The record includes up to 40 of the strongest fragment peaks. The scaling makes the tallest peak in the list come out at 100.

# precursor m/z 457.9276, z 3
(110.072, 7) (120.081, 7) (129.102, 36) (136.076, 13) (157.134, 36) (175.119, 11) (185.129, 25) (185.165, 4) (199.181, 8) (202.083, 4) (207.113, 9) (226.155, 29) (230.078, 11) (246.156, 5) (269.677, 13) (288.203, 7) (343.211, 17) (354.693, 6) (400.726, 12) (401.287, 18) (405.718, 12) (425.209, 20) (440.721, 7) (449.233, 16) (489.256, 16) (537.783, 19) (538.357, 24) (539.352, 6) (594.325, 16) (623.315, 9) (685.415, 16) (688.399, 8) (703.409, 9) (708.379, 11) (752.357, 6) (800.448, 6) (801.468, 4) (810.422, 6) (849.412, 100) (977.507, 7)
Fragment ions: y1 +R = 175.119 | y5 = 623.315 | y6 +E = 752.357 | y7 +P = 849.412 | y7^2+ = 425.209 | y8 +K = 977.507 | y8^2+ = 489.256 | y9^2+ +P = 537.783 | y10^2+ +L = 594.325 | b2 +AL = 185.129 | a2 = 157.134 | int. PK = 226.155 | Imm-Y = 136.076
Ranked matches:
  ALLPKPEGYVER: very high, 99%
Modifications: none; Cleavages seen: 7 of 11; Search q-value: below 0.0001; Organism: Cellulophaga lytica; Precursor neutral mass: 1370.761 Da; Residues the ladder does not order: A1-L2, G8-E11

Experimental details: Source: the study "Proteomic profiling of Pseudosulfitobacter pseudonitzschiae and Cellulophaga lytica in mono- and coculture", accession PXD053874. Species listed for the study: Cellulophaga lytica and Pseudosulfitobacter pseudonitzschiae. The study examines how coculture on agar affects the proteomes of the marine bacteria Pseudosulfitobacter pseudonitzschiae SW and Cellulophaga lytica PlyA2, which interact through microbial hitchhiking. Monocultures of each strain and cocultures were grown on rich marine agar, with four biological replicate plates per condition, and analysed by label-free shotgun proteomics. The sample: material: cells from agar colonies; medium: RMAR agar (1.2% agar). Digestion enzyme: trypsin. Spectra were acquired by HCD fragmentation; the instrument was Orbitrap Exploris 480.